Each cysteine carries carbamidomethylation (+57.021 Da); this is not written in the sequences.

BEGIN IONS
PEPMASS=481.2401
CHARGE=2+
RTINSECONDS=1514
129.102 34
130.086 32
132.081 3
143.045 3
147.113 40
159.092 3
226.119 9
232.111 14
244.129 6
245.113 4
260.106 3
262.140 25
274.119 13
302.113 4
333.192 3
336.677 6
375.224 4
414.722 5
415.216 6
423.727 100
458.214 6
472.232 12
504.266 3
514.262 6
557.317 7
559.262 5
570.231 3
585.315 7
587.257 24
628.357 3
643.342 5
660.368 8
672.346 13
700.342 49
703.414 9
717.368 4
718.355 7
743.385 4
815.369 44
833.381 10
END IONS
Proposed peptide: DWREIDK
Probability correct: 99%
Formula: C42H64N12O14; Precursor error: -0.9 ppm; Precursor neutral mass: 960.466 Da
Assignments: y1-H2O (129.102); y1-NH3 (130.086); y1 (147.113); immonium W (159.092); y2-H2O (244.129); y2-NH3 (245.113); y2 (262.140); a2 (274.119); b2 (302.113); y3 (375.224); y6-H2O(2+) (414.722); y6-NH3(2+) (415.216); y6(2+) (423.727); b3 (458.214); prec-H2O(2+) (472.232); y4 (504.266); REID internal (514.262); a4 (559.262); b4-NH3 (570.231); WREI internal (585.315); b4 (587.257); y5-NH3 (643.342); y5 (660.368); a5 (672.346); b5 (700.342); b6 (815.369)

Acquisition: The sample: run type: standard. How were the ions fragmented? By HCD. These are synthetic peptides, not a digest.